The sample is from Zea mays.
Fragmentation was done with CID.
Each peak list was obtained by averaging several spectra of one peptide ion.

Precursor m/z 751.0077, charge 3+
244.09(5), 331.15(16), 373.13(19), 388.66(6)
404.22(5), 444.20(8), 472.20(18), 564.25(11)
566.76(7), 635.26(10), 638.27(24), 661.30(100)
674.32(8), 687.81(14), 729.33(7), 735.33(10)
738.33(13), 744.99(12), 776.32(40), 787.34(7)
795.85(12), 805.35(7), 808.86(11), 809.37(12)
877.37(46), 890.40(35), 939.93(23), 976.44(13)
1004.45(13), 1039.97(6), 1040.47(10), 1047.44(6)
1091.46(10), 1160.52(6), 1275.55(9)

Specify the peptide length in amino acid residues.
20 residues in total.

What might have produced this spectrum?
GDAEVYFHQLDVTDPC(cam)SAAR
Posterior probability: 99%

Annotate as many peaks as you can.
{"244.09": "b3+", "331.15": "y6++", "373.13": "b4+", "388.66": "y7++", "404.22": "y4+", "444.20": "a5+", "472.20": "b5+", "564.25": "y5+", "635.26": "b6+", "638.27": "b11++", "661.30": "y6+", "687.81": "b12++", "729.33": "b13-H2O++", "735.33": "y13++", "738.33": "b13++", "744.99": "prec-H2O+++", "776.32": "y7+", "787.34": "b14-NH3++", "795.85": "b14++", "808.86": "y14++", "809.37": "y14++ isotope", "877.37": "y8+", "890.40": "y15++", "939.93": "y16++", "976.44": "y9+", "1004.45": "y17++", "1039.97": "y18++", "1040.47": "y18++ isotope", "1047.44": "b9+", "1091.46": "y10+", "1160.52": "b10+", "1275.55": "b11+"}

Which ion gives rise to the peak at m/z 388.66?
m/z 388.66: y7++, the last 7 residues (DPCSAAR), charge 2+.

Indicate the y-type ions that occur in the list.
y4, y5, y6, y7, y8, y9, y10, y13, y14, y15, y16, y17 and y18.